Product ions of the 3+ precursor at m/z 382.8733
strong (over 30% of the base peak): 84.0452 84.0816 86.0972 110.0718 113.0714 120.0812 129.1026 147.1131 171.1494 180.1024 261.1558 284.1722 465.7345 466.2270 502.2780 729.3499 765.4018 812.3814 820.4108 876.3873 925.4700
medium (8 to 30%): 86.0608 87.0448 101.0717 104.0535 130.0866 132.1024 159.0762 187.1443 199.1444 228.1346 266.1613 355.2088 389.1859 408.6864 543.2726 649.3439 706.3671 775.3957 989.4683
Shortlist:
1. VVQNGFFAHK - confident
Mods: none
Formula: C54H79N15O13
Calculated monoisotopic mass: 1145.5982 Da
Mass error: -0.1 ppm
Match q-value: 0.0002
From protein: Arachidonate 5-lipoxygenase-activating protein (ALOX5AP, P20292)
Organism: Homo sapiens
Observed mass: 1145.598 Da
Fragment annotation:
147.11: y1
284.17: y2
355.21: y3
502.28: y4
649.34: y5
706.37: y6
820.41: y7
199.14: b2
129.10: y1-H2O
130.09: y1-NH3
266.16: y2-H2O
466.23: y8-NH3++
171.15: a2
84.05: immonium Q-NH3
84.08: immonium K-NH3
101.07: immonium Q
110.07: immonium H
120.08: immonium F

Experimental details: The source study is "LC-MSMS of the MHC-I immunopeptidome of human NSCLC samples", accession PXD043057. The sample originates from Homo sapiens. Conditions of this sample: material: lung tumor tissue; clinical group: non-small cell lung carcinoma; extract: MHC class I immunoprecipitation (W6/32), eluted peptides. Note that the peptides were measured with no protease digestion. The peptides were measured on orbitrap.